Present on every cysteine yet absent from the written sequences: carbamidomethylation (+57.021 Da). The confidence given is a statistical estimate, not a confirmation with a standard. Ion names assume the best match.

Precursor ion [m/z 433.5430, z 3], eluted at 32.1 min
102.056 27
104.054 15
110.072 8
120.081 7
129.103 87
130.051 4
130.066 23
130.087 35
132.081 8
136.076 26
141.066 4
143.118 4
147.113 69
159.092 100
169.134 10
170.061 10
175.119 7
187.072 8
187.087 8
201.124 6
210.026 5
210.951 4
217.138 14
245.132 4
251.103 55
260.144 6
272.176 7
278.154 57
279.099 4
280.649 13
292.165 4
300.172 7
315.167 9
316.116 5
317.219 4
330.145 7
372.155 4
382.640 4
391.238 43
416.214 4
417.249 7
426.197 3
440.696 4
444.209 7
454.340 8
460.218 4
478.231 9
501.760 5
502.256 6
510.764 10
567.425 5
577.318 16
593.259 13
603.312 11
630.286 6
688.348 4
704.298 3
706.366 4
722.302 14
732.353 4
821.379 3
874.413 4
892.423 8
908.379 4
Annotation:
147.113	y1 +K
278.154	y2 +M
391.238	y3 +L
577.318	y4 +W
706.366	y5 +E
892.423	y7 +AN[Deamidated]
510.764	y8^2 +K
279.099	b2 +DY
478.231	b4 +KA
593.259	b5 +N[Deamidated]
722.302	b6 +E
908.379	b7 +W
129.103	y1-H2O
130.087	y1-NH3
260.144	y2-H2O
280.649	y4-NH3^2
688.348	y5-H2O
874.413	y7-H2O
501.760	y8-H2O^2
502.256	y8-NH3^2
460.218	b4-H2O
251.103	a2
187.072	internal AN[Deamidated]
217.138	internal LM-CO
245.132	internal LM
272.176	internal WL-CO
292.165	internal YK
300.172	internal WL
315.167	internal KAN[Deamidated]
316.116	internal AN[Deamidated]E
444.209	internal KAN[Deamidated]E
102.056	imm. E
104.054	imm. M
136.076	imm. Y
159.092	imm. W
Interpretation: DYKAN[Deamidated]EWLMK (secure)
Modified residues: deamidation on N5
Calculated mass: 1297.6013 Da
Explained intensity: 79%
Backbone bonds with an ion: 8 of 9
Source protein: Myosin-14 (MYH14, Q7Z406)
Location: 604-613
Order not shown by the fragments: D1-Y2

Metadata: The analysed material came from Homo sapiens. Sample details: strain: HUVEC; material: endothelial cell lysate immunoprecipitate; treatment: untreated; time: 0 min; extract: control IP (mouse IgG); method: nanoLC-MS/MS Q Exactive, label-free DDA. Fragmentation | HCD.